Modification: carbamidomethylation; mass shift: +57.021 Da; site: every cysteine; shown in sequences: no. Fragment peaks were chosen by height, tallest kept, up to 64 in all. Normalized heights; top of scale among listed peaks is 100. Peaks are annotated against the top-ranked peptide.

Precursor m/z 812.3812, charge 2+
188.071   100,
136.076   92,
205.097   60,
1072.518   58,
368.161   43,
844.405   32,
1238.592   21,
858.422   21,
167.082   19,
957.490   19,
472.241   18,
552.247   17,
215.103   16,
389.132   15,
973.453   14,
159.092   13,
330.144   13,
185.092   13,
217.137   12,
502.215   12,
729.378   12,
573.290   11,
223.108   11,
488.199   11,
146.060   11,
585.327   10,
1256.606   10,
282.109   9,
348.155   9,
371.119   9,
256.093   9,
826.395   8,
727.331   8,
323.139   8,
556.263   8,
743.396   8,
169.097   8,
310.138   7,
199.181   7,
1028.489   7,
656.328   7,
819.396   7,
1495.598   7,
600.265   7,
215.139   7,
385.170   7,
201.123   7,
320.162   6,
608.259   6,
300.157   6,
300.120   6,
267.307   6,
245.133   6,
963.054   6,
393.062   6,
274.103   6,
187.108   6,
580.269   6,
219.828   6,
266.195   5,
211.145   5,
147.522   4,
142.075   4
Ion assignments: 205.10: y1 +W, 368.16: y2 +Y, 552.25: y4 +PS, 215.10: b2 +VD, 488.20: b5 +GTD, 729.38: b7 +LK, 844.41: b8 +D, 957.49: b9 +I, 1072.52: b10 +D, 1256.61: b12 +PS, 826.40: b8-H2O, 1238.59: b12-H2O, 187.11: a2, 167.08: int(PS-H2O), 185.09: int(PS), 256.09: int(DGT-H2O), 274.10: int(DGT), 282.11: int(DPS-H2O), 300.12: int(DPS), 330.14: int(PSY-H2O), 348.16: int(PSY), 389.13: int(DGTD), 472.24: int(DLKD), 136.08: immonium Y, 159.09: immonium W
Top candidate: VDGTDLKDIDPSYW, secure, 99%
Mods: none
Chemical formula: C73H106N16O26
Calculated mass: 1622.7464 Da
Precursor mass error: +0.9 ppm
Explained intensity: 57%
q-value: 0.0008
Protein match: ABC transmembrane type-1 domain-containing protein (haf-3, O17895)
Position in protein: 474-487
Taxon: Caenorhabditis elegans
Precursor neutral mass: 1622.748 Da
Residues the ladder does not order: V1-D2, G3-D5, L6-K7, P11-S12

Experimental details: This sample is of Caenorhabditis elegans origin. Sample details: strain: syp-4::ha(ie29); gfp::cosa-1(meIs8); genotype: HA-tagged SYP-4, GFP-tagged COSA-1; material: meiotic nuclei from germline; time: young adult (48 hours after L1); medium: peptone-enriched nematode growth medium with E. coli OP50; treatment: bait: anti-HA antibody (SYP-4::HA); extract: anti-HA immunoprecipitation, in-gel digestion. For digestion, chymotrypsin was used.